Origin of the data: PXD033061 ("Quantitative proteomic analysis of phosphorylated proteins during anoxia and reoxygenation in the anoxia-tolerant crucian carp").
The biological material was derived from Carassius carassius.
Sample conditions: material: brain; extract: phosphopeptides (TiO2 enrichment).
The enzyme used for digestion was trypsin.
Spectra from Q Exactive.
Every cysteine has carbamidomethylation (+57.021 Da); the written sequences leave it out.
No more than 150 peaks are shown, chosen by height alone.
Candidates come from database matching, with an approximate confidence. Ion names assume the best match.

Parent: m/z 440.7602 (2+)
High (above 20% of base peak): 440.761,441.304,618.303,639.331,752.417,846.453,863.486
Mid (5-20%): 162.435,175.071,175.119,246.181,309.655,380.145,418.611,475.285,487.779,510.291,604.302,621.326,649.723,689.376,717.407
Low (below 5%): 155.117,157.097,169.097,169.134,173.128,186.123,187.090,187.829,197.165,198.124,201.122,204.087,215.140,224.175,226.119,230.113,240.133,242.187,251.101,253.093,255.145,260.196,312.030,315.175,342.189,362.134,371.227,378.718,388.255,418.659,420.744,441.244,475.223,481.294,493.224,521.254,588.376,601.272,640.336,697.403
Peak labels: 260.20 (y2+), 510.29 (y4+), 639.33 (y5+), 752.42 (y6+), 242.19 (b2+), 371.23 (b3+), 621.33 (b5+), 224.18 (b2-H2O+), 604.30 (b5-NH3+), 440.76 (prec++), 362.13 (internal ESY-H2O), 380.15 (internal ESY), 493.22 (internal LESY), 640.34 (y5+ M+1)
Peptide matches:
1. KLESYLK (80%)